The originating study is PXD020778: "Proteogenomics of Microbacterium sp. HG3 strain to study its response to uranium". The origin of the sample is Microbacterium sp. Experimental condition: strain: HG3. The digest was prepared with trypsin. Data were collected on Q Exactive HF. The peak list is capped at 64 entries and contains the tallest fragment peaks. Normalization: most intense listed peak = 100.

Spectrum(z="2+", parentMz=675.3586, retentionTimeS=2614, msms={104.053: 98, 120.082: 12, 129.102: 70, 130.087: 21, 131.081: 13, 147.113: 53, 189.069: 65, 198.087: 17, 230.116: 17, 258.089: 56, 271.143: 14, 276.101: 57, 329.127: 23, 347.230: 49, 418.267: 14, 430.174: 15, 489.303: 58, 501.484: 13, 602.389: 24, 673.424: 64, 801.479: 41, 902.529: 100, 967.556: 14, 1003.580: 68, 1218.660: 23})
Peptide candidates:
1) MGSATTQALAASIK	99%
Modified residues: none; Precursor error: +0.4 ppm; Backbone bonds with an ion: 12 of 13; Precursor neutral mass: 1348.703 Da; Order not fixed by the main ion series: S12-I13
Peak identities:
y(9)	902.53
imm. M	104.05
y(1)-H2O	129.10
y(10)	1003.58
b(2)	189.07
y(7)	673.42
y(5)	489.30
b(3)	276.10
b(3)-H2O	258.09
y(1)	147.11
y(3)	347.23
y(8)	801.48
y(6)	602.39
y(13)	1218.66
b(4)-H2O	329.13
y(1)-NH3	130.09
internal-TQ	230.12
b(5)-H2O	430.17
y(4)	418.27